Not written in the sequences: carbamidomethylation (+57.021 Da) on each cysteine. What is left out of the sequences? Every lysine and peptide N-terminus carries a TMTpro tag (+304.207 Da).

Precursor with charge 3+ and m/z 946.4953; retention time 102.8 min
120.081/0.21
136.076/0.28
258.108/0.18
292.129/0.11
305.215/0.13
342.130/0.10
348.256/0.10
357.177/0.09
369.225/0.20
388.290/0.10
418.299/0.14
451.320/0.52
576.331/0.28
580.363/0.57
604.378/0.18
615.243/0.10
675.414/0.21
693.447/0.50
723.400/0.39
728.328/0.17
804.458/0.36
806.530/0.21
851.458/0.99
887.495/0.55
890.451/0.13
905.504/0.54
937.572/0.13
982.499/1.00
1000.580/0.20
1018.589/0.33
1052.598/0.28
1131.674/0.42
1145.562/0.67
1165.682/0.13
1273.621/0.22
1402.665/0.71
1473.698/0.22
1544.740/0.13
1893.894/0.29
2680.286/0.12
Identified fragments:
y1 +K 451.320
y2 +E 580.363
y3 +L 693.447
y4 +L 806.530
y5 +M 937.572
y6 +D 1052.598
y7 +L 1165.682
b3 +AEA 576.331
b4 +F 723.400
b5 +Q 851.458
b6 +M 982.499
b7 +Y 1145.562
b8 +Q 1273.621
b9 +E 1402.665
b10 +A 1473.698
b11 +A 1544.740
a1 348.256
internal QE 258.108
internal YQ 292.129
internal QLD 357.177
F immonium 120.081
Y immonium 136.076
intact tag 305.215
Best candidate: AEAFQMYQEAAQLDMLLEK
Reliability: secure
Alternative assignments: none
Modified residues: only the fixed ones
Backbone bonds with an ion: 16 of 18
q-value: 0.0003

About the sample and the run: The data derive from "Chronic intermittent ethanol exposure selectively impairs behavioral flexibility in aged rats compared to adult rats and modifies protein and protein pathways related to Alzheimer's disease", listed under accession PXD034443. The sample under study is from Rattus norvegicus. Sample conditions: material: hippocampus; time: aged (70 weeks old at start); tmt mix: ethanol gavage and water gavage rats; fraction: 2. Enzymatic digestion was performed using trypsin. MS instrument: Q Exactive HF.